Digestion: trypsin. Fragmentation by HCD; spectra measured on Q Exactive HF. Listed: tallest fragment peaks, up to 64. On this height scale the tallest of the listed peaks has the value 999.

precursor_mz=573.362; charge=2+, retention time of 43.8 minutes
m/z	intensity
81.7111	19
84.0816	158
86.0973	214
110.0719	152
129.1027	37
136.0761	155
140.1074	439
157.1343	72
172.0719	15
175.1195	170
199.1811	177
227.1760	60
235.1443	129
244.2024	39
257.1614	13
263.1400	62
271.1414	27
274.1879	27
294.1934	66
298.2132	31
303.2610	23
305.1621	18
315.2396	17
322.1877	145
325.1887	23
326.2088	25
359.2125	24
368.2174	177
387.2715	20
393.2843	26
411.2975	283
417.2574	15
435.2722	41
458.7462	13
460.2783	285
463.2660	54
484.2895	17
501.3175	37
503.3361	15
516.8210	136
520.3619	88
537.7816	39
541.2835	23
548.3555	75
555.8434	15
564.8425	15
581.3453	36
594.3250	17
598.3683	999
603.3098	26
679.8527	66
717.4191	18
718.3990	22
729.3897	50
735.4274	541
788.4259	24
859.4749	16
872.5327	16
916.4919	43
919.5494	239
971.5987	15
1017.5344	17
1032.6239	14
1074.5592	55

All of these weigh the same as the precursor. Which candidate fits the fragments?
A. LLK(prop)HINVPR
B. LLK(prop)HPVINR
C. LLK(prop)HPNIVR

Result: C, LLK(prop)HPNIVR. For the b and y ions, the match counts are 12 for A, 13 for B and 16 for C.

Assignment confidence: good
Peak labels:
imm. L/I: 86.0973
imm. H: 110.0719
y1: 175.1195
a2: 199.1811
b2: 227.1760
y2-NH3: 257.1614
y2: 274.1879
internal K(prop)H-CO: 294.1934
internal LK(prop): 298.2132
internal K(prop)H: 322.1877
internal PNI: 325.1887
y6++: 368.2174
y3: 387.2715
b3-H2O: 393.2843
b3: 411.2975
internal LK(prop)H: 435.2722
y7++: 460.2783
y4-NH3: 484.2895
y4: 501.3175
y8++: 516.8210
a4: 520.3619
b4: 548.3555
y5-NH3: 581.3453
y5: 598.3683
y6-NH3: 718.3990
y6: 735.4274
b7: 872.5327
y7: 919.5494
b8: 971.5987
y8: 1032.6239